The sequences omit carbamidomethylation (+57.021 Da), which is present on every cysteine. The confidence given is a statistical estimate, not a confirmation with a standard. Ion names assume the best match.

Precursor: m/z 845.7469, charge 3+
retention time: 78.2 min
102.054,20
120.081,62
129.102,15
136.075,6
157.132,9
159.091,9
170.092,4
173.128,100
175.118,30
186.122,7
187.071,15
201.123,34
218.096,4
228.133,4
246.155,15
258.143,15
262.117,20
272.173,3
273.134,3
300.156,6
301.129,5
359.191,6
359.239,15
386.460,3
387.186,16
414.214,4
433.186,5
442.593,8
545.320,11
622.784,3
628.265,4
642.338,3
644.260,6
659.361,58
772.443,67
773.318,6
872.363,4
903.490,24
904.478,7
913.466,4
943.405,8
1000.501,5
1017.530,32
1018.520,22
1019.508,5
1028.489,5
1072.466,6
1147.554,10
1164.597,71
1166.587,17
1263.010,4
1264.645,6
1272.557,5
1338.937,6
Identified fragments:
175.12 → y1 +R
246.16 → y2 +A
359.24 → y3 +I
545.32 → y4 +W
659.36 → y5 +N
772.44 → y6 +I
903.49 → y7 +M
1017.53 → y8 +N
1164.60 → y9 +F
201.12 → b2 +SL
258.14 → b3 +G
387.19 → b4 +E
1028.49 → b10
1272.56 → b12 +DE
642.34 → y5-NH3
1000.50 → y8-NH3
1147.55 → y9-NH3
628.27 → b12-NH3^2
173.13 → a2
359.19 → a4
186.12 → int GK
187.07 → int GE
228.13 → int IN
262.12 → int FN
273.13 → int NW-CO
300.16 → int LGE
301.13 → int NW
414.21 → int INW
102.05 → imm. E
120.08 → imm. F
159.09 → imm. W
Candidate: SLGEIGKNDNDEVFNMINWIAR, probability 0.99
PTMs: none
Calculated mass: 2534.2224 Da
Error: -1.4 ppm
Bonds covered: 14 of 21

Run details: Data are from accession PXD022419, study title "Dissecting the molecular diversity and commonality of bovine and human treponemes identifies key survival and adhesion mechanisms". The sample: material: cell pellet. The digest was prepared with trypsin. Run on Q Exactive.